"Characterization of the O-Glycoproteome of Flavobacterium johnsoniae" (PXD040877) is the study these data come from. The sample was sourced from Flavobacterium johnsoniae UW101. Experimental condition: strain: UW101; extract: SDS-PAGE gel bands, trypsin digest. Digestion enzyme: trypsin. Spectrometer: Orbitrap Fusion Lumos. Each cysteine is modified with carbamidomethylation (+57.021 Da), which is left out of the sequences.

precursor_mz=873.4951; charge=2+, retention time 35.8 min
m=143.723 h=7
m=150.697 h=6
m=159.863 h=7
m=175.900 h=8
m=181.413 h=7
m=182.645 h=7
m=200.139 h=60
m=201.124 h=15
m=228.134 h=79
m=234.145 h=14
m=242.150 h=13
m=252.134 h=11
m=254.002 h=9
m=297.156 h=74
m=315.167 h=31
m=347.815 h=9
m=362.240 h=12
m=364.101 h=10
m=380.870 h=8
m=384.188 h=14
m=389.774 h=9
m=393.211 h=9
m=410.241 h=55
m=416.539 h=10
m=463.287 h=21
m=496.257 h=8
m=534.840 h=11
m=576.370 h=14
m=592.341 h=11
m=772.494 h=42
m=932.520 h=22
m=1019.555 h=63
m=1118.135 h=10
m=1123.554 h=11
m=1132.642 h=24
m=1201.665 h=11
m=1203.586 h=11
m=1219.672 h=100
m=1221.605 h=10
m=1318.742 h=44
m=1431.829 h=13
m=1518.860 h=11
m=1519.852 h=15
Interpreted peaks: 234.145 y2; 362.240 y3; 463.287 y4; 576.370 y5; 772.494 y7; 932.520 y8; 1019.555 y9; 1132.642 y10; 1219.672 y11; 1318.742 y12; 1431.829 y13; 1518.860 y14; 228.134 b2; 315.167 b3; 1201.665 y11-H2O; 297.156 b3-H2O; 410.241 b4-H2O; 200.139 a2; 201.124 internal LS; 1519.852 y14+i
Shortlist:
  NLSLVSISCPVLTKSK	99%
Modifications: only the fixed ones; Monoisotopic mass: 1744.9757 Da; Explained intensity: 77%; Backbone bonds with an ion: 12 of 15; Taxon: Flavobacterium johnsoniae; Precursor neutral mass: 1744.976 Da; Order not shown by the fragments: N1-L2, P10-V11, S15-K16